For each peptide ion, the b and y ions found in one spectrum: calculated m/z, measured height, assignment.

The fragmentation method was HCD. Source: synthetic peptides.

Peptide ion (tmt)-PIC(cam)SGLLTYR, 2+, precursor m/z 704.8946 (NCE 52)
(175.12, 100%) [y1] (327.22, 11%) [b1] (338.18, 20%) [y2] (439.23, 10%) [y3] (440.31, 47%) [b2]
(552.31, 6%) [y4] (600.34, 34%) [b3] (687.37, 29%) [b4] (722.42, 4%) [y6] (744.39, 67%) [b5]
(809.45, 4%) [y7] (857.48, 12%) [b6] (969.48, 4%) [y8] (970.56, 3%) [b7]

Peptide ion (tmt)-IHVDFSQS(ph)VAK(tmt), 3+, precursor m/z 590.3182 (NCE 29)
(240.66, 3%) [b2²⁺] (290.19, 3%) [b3²⁺] (343.25, 8%) [b1] (347.71, 50%) [b4²⁺] (376.28, 63%) [y1]
(421.24, 25%) [b5²⁺] (447.31, 100%) [y2] (464.76, 25%) [b6²⁺] (480.31, 15%) [b2] (528.79, 15%) [b7²⁺]
(546.38, 29%) [y3] (579.38, 7%) [b3] (694.41, 23%) [b4] (713.38, 12%) [y4] (841.48, 14%) [b5]
(928.51, 13%) [b6] (1056.57, 4%) [b7]

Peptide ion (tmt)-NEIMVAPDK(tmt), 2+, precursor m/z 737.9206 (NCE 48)
(344.21, 49%) [b1] (376.28, 42%) [y1] (445.25, 50%) [y6²⁺] (473.26, 100%) [b2] (491.30, 4%) [y2]
(586.34, 45%) [b3] (588.36, 16%) [y3] (659.39, 6%) [y4] (717.38, 24%) [b4] (816.45, 4%) [b5]

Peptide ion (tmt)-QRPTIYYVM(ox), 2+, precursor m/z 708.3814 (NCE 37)
(166.05, 37%) [y1] (265.12, 18%) [y2] (356.72, 11%) [b4²⁺] (358.23, 7%) [b1] (413.26, 14%) [b5²⁺]
(428.18, 1%) [y3] (494.79, 100%) [b6²⁺] (514.33, 11%) [b2] (576.32, 99%) [b7²⁺] (625.86, 24%) [b8²⁺]
(712.43, 5%) [b4] (825.51, 19%) [b5] (988.58, 50%) [b6] (1151.64, 38%) [b7] (1250.71, 4%) [b8]

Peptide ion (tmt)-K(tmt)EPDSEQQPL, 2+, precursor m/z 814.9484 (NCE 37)
(132.10, 7%) [y1] (229.15, 92%) [y2] (357.21, 2%) [y3] (508.29, 9%) [b5²⁺] (572.82, 46%) [b6²⁺]
(587.43, 15%) [b1] (636.85, 99%) [b7²⁺] (700.87, 100%) [b8²⁺] (716.47, 26%) [b2] (749.40, 3%) [b9²⁺]
(928.55, 17%) [b4] (1015.58, 4%) [b5] (1144.62, 16%) [b6] (1272.68, 21%) [b7] (1400.74, 15%) [b8]

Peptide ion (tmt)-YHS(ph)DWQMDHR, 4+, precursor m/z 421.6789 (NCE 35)
(156.59, 13%) [y2²⁺] (175.12, 39%) [y1] (214.11, 3%) [y3²⁺] (265.65, 10%) [b2²⁺] (279.63, 2%) [y4²⁺]
(312.18, 100%) [y2] (349.15, 2%) [b3²⁺] (393.23, 27%) [b1] (406.66, 13%) [b4²⁺] (427.20, 22%) [y3]
(499.70, 2%) [b5²⁺] (530.29, 6%) [b2] (558.25, 11%) [y4] (563.73, 2%) [b6²⁺] (686.30, 3%) [y5]
(812.32, 3%) [b4]